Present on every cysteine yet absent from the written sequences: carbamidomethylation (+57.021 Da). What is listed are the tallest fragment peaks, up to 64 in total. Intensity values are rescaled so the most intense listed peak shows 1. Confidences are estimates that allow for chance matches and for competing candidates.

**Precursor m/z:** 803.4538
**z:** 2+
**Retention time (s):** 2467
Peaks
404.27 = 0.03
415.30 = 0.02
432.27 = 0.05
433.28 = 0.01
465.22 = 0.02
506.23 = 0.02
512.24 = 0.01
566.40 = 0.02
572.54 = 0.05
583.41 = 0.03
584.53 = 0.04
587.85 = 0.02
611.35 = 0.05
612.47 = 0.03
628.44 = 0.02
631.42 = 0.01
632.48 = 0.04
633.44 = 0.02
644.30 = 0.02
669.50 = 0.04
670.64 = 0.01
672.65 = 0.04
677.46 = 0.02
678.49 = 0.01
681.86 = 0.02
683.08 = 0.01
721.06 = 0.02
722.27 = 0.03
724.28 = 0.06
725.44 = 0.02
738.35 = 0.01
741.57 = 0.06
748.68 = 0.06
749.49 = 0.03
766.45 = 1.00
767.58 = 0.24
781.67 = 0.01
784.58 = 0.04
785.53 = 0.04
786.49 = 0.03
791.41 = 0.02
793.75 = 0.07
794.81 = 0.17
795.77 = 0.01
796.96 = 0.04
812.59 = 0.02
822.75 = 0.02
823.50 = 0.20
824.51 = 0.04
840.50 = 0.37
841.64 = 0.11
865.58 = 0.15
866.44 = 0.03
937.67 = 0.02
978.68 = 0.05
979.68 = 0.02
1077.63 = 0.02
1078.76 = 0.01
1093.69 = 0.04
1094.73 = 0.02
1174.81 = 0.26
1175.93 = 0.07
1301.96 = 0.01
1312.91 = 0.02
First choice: YPGNPVLVPPPGIGTK (prob. 0.99)
Formula: C76H120N18O20; Monoisotopic mass: 1604.8926 Da; Explained intensity: 75%; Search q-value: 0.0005; Observed mass: 1604.893 Da
Peaks accounted for:
y8: 766.45
b8: 840.50
y12: 1174.81
y8 isotope: 767.58
b8-NH3: 823.50
precursor-H2O 2+: 794.81
y9: 865.58
b8 isotope: 841.64
y12 isotope: 1175.93
b7: 741.57
y10: 978.68
b4: 432.27
y6: 572.54
b6-NH3: 611.35
b8-NH3 isotope: 824.51
y7: 669.50
a4: 404.27
y9 isotope: 866.44
y11: 1077.63
b4-NH3: 415.30
y10 isotope: 979.68
y11 isotope: 1078.76
y7 isotope: 670.64
b4 isotope: 433.28

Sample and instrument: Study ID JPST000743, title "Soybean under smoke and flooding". Recorded for this sample: organism: Glycine max. Peptides were produced with trypsin as the protease. Spectra were acquired on LTQ Orbitrap. Fragments were measured at unit resolution, so match them within 0.5 m/z.